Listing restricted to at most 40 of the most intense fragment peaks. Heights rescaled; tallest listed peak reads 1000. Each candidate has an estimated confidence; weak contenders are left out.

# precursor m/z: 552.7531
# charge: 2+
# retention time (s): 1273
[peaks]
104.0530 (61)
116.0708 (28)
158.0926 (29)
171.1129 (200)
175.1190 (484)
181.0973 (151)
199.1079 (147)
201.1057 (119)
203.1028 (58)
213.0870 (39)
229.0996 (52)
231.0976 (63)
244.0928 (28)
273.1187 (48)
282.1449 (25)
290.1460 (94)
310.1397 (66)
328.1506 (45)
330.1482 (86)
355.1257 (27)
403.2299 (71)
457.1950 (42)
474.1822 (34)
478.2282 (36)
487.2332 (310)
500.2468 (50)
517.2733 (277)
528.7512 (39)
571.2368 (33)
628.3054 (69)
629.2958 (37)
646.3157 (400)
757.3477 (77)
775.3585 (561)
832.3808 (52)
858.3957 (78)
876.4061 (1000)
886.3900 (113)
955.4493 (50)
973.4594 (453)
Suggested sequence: MPTEENIDR (prob. 99%)
Molecular formula: C44H73N13O18S
Matched intensity: 94%
Observed mass: 1103.492 Da
Order not fixed by the main ion series: none
What each peak is: 876.4061: y7, 775.3585: y6, 175.1190: y1, 973.4594: y8, 646.3157: y5, 487.2332: y8^2, 517.2733: y4, 171.1129: internal PT-CO, 181.0973: internal PT-H2O, 199.1079: internal PT, 201.1057: a2, 290.1460: y2, 330.1482: b3, 858.3957: y7-H2O, 757.3477: y6-H2O, 403.2299: y3, 628.3054: y5-H2O, 310.1397: internal PTE-H2O, 231.0976: internal TE, 104.0530: immonium M, 203.1028: internal TE-CO, 229.0996: b2, 955.4493: y8-H2O, 500.2468: y4-NH3, 273.1187: y2-NH3, 328.1506: internal PTE, 457.1950: internal PTEE, 213.0870: internal TE-H2O, 478.2282: y8-H2O^2, 474.1822: internal TEEN, 571.2368: internal PTEEN, 158.0926: y1-NH3, 244.0928: internal EN

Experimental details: The sample: run type: standard. Fragmentation type: HCD. Sample: chemically synthesised peptides.